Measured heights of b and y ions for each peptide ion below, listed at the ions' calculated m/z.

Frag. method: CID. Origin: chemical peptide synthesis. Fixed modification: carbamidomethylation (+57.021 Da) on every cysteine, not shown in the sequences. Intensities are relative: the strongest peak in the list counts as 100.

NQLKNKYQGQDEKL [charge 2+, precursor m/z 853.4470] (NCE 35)
356.19 23 b3
389.24 16 y3
409.21 3 y7^2
484.29 3 b4
504.27 8 y4
509.28 6 b8^2
598.33 6 b5
601.82 3 b10^2
611.81 9 y10^2
632.33 2 y5
659.33 33 b11^2
675.85 2 y11^2
689.35 17 y6
723.85 22 b12^2
726.43 44 b6
732.40 31 y12^2
787.90 100 b13^2
796.43 59 y13^2
817.41 14 y7
889.49 5 b7
980.47 45 y8
1017.55 39 b8
1074.57 12 b9
1108.56 14 y9
1202.63 17 b10
1222.61 34 y10
1317.65 52 b11
1350.70 19 y11
1446.70 17 b12
1463.79 11 y12

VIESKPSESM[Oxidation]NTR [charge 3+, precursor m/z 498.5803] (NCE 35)
213.16 13 b2
342.20 1 b3
469.21 1 y8^2
533.25 2 y9^2
576.77 15 y10^2
609.79 1 b11^2
624.28 1 y5
641.29 100 y11^2
697.83 9 y12^2
937.40 1 y8

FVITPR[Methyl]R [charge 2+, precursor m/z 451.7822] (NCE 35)
175.12 22 y1
247.14 55 b2
272.17 12 y4^2
328.71 55 y5^2
345.24 3 y2
360.23 9 b3
378.25 25 y6^2
442.29 100 y3
461.28 3 b4
543.34 29 y4
656.42 42 y5
728.45 24 b6
755.49 2 y6

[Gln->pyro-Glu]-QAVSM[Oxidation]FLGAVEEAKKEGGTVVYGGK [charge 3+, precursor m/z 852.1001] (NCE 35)
261.16 2 y3
282.14 2 b3
369.18 2 b4
419.23 1 y9^2
424.22 3 y4
483.75 1 y10^2
516.21 8 b5
523.29 2 y5
547.80 2 y11^2
611.84 2 y12^2
622.36 2 y6
647.36 9 y13^2
663.28 12 b6
711.88 4 y14^2
723.40 4 y7
730.86 5 b14^2
776.36 18 b7
780.43 4 y8
794.91 1 b15^2
825.94 22 y16^2
833.39 6 b8
837.45 13 y9
861.46 5 y17^2
887.94 1 b17^2
889.97 100 y18^2
904.42 5 b9
946.51 59 y19^2
966.49 9 y10
1003.49 5 b10
1020.04 80 y20^2
1066.04 1 b21^2
1093.56 13 y21^2
1094.58 13 y11
1137.08 14 y22^2
1147.57 4 b22^2
1204.59 5 b24^2
1222.13 1 y24^2
1222.68 1 y12

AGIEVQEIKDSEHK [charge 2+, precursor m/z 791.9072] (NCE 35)
242.15 1 b3
284.17 4 y2
371.19 5 b4
413.21 2 y3
470.26 3 b5
484.77 2 b9^2
500.25 14 y4
542.29 1 b10^2
557.28 3 y9^2
585.80 1 b11^2
598.32 9 b6
606.81 15 y10^2
615.27 11 y5
650.33 5 b12^2
671.34 10 y11^2
718.85 19 b13^2
727.36 100 b7
743.37 18 y6
756.39 12 y13^2
840.45 9 b8
856.45 10 y7
968.54 5 b9
985.49 20 y8
1083.57 17 b10
1113.55 10 y9
1170.60 2 b11
1212.62 6 y10
1299.64 12 b12
1341.66 2 y11
1436.70 4 b13
1454.75 2 y12

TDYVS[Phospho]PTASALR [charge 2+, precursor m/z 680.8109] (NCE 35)
217.08 5 b2
288.20 9 y2
358.21 2 y7^2
359.24 10 y3
380.15 54 b3
441.71 5 y8^2
446.27 38 y4
479.21 24 b4
491.24 22 y9^2
517.31 7 y5
572.77 95 y10^2
618.36 16 y6
630.29 12 y11^2
646.21 11 b5
715.41 60 y7
743.26 1 b6
882.41 100 y8
915.35 7 b8
981.48 36 y9
1002.38 3 b9
1073.42 1 b10
1144.54 10 y10
1186.50 8 b11

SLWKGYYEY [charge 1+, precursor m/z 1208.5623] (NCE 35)
387.20 8 b3
474.19 1 y3
515.30 5 b4
572.32 14 b5
694.27 2 y5
735.38 65 b6
822.37 77 y6
898.45 76 b7
1008.45 69 y7
1027.49 100 b8
1121.53 1 y8

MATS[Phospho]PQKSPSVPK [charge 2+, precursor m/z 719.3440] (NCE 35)
244.17 100 y2
304.13 2 b3
343.23 7 y3
412.67 2 b7^2
430.27 3 y4
471.13 4 b4
484.28 11 y9^2
527.32 61 y5
548.23 2 b10^2
568.18 33 b5
597.76 6 b11^2
614.35 68 y6
618.31 8 y11^2
646.29 4 b12^2
653.82 13 y12^2
696.24 15 b6
742.45 15 y7
824.34 33 b7
870.50 3 y8
911.37 22 b8
967.56 45 y9
1008.42 2 b9
1095.45 3 b10
1134.56 2 y10
1194.52 99 b11
1235.60 1 y11

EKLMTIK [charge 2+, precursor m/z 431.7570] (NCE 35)
147.11 12 y1
258.14 3 b2
260.20 8 y2
358.70 6 b6^2
361.24 42 y3
367.24 41 y6^2
371.23 6 b3
492.29 41 y4
502.27 3 b4
603.32 1 b5
605.37 100 y5
716.40 7 b6
733.46 2 y6

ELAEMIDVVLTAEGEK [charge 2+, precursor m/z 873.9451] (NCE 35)
276.16 1 y2
314.17 2 b3
333.18 11 y3
443.21 8 b4
462.22 18 y4
473.27 2 y9^2
530.78 2 y10^2
533.26 34 y5
574.25 14 b5
587.32 1 y11^2
634.30 84 y6
652.84 2 y12^2
687.34 25 b6
717.36 4 y13^2
747.39 84 y7
752.88 7 y14^2
802.37 14 b7
809.42 11 y15^2
846.46 95 y8
901.43 31 b8
945.53 25 y9
1000.50 61 b9
1060.55 100 y10
1113.59 38 b10
1173.64 61 y11
1214.63 19 b11
1285.67 4 b12
1304.68 32 y12
1414.71 11 b13
1433.72 12 y13
1471.73 3 b14
1504.76 11 y14
1600.78 9 b15
1617.84 2 y15